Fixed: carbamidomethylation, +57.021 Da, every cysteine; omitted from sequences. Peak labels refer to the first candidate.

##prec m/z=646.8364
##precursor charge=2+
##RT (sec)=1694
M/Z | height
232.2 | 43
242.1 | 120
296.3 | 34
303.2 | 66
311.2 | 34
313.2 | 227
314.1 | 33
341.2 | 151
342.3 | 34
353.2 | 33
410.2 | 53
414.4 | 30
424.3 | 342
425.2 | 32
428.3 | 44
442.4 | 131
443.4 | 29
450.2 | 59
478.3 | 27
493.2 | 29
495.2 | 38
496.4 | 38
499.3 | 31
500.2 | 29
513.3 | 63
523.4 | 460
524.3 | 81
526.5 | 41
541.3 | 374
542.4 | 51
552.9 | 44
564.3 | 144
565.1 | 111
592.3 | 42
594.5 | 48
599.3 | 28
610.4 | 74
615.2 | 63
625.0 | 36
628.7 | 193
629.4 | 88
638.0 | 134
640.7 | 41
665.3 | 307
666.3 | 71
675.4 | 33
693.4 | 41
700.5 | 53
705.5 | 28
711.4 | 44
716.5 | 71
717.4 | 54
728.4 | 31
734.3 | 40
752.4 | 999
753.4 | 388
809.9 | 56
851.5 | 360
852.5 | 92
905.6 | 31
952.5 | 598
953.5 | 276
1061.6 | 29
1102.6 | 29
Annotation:
ion	m/z
y2 +GR	232.2
y3 +A	303.2
y4 +M[+15.9949]	450.2
y5 +N	564.3
y6 +T	665.3
y7 +S	752.4
y8 +V	851.5
y9 +T	952.5
b3 +LGA	242.1
b4 +V	341.2
b5 +T	442.4
b6 +V	541.3
b11	1061.6
b5-H2O	424.3
b6-H2O	523.4
b7-H2O	610.4
b8-H2O	711.4
a4	313.2
p-H2O²⁺	638.0
b5 isotope	443.4
b6-H2O isotope	524.3
b6 isotope	542.4
y6 isotope	666.3
y7 isotope	753.4
y8 isotope	852.5
y9 isotope	953.5
Likeliest peptide: LGAVTVSTNM[+15.9949]AGR
Confidence in the match: 99%
Could also be: nothing close
Modified residues: oxidation on M10
Formula: C52H93N17O19S
Calculated mass: 1291.6554 Da
Matched intensity: 76%
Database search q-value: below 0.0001
Residues the ladder does not order: L1-A3, G12-R13

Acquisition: Origin (species): Cutibacterium granulosum DSM 20700. Digested with trypsin. Note that the data were acquired on Orbitrap Fusion Lumos with CID fragmentation. Fragment tolerance: 0.5 m/z.